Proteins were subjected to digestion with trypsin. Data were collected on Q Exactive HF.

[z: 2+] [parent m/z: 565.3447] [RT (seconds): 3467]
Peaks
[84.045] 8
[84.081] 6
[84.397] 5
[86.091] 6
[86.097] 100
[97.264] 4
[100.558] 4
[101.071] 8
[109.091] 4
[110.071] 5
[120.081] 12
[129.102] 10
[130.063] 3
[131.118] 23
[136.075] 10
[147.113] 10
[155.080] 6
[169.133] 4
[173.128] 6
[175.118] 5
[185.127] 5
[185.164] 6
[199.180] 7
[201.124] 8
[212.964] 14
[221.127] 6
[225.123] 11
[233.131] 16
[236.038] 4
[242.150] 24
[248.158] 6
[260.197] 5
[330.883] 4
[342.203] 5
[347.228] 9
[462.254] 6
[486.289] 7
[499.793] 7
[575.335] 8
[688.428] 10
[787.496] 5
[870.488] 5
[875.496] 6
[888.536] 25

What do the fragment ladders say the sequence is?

In neutral form, the 2+ precursor at m/z 565.3447 has a mass of 1128.675 Da.

From a start of water plus a proton (19.018), the y ions read from the C-terminal end:
y1 147.113: +128.095 = K
y2 248.158: +101.045 = T
y3 347.228: +99.070 = V
y4 462.254: +115.026 = D
y5 575.335: +113.081 = L/I
y6 688.428: +113.093 = L/I
y7 787.496: +99.068 = V
y8 888.536: +101.040 = T
MH+ minus the last y ion: 241.15 = a gap consistent with L/I + Q

Result: {241.15}TVLLDVTK, incomplete where a mass is shown. Read L as L or I.

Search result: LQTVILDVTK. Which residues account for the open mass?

241.15 = LQ (calculated 241.143)
Peptide mass: 1128.675 Da (calculated).

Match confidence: high, 99%
Peak labels: {"imm. Q-NH3": 84.045, "imm. K-NH3": 84.081, "imm. L/I": 86.097, "imm. Q": 101.071, "y1-H2O": 129.102, "y1": 147.113, "TV-CO internal": 173.128, "TV internal": 201.124, "b2-NH3": 225.123, "b2": 242.150, "y2": 248.158, "ILD internal": 342.203, "y3": 347.228, "y4": 462.254, "y9-H2O²⁺": 499.793, "y5": 575.335, "y6": 688.428, "y7": 787.496, "y8": 888.536}